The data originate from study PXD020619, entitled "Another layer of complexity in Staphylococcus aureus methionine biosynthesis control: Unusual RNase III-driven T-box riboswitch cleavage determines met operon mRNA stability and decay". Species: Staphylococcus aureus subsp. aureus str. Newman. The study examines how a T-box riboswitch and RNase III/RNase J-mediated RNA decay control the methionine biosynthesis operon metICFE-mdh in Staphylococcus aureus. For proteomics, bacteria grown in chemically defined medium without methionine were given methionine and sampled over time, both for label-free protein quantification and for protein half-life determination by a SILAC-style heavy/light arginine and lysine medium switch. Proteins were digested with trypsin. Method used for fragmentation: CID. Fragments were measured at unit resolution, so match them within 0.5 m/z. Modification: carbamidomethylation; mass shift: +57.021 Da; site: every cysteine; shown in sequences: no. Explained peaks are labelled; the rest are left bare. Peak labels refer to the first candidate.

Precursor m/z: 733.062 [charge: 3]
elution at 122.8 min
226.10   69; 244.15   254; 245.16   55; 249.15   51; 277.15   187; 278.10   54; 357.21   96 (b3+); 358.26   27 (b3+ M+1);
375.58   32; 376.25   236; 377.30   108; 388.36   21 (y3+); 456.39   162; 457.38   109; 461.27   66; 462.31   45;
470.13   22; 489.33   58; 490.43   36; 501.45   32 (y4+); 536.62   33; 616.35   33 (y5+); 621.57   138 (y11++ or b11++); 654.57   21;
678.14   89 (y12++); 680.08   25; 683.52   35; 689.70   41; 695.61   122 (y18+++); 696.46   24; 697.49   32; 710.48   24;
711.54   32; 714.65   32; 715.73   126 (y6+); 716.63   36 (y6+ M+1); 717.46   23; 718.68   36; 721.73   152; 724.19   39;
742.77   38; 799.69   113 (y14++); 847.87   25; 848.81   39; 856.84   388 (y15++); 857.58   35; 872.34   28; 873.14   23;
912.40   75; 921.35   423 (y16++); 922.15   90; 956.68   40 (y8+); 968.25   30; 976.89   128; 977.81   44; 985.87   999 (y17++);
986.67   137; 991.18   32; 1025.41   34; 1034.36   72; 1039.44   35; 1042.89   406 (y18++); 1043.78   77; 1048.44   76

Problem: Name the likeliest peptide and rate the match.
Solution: INEENNELGIDQLVDIIKK (0.99)

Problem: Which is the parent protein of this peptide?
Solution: Putative pre-16S rRNA nuclease (NWMN_1517, A6QHF7), residues 36 to 54.